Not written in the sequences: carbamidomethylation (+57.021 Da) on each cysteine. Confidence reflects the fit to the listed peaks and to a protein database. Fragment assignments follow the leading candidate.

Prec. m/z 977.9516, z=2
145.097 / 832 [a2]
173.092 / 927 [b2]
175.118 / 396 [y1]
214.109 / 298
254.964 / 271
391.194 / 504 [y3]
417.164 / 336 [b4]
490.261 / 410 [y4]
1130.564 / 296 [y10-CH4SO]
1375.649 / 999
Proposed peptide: TAEDVGSTTEDM(+15.99)LVVSER
Estimated confidence: 90%
Other contenders: -
Chemical formula: C78H131N21O35S; Calculated mass: 1953.8837 Da; Matched intensity: 70%; Bond coverage: 5 of 17; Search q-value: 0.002

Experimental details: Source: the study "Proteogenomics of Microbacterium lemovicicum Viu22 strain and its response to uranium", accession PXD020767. Source organism: Microbacterium sp. LEw-1055. Proteins separated by SDS-PAGE, bands sliced and digested with trypsin; peptides analysed by nanoLC-MS/MS on a Q Exactive HF with a 180-min gradient. Recorded for this sample: strain: Viu22. Enzymatic digestion was performed using trypsin. The experiment used Q Exactive HF as its mass spectrometer.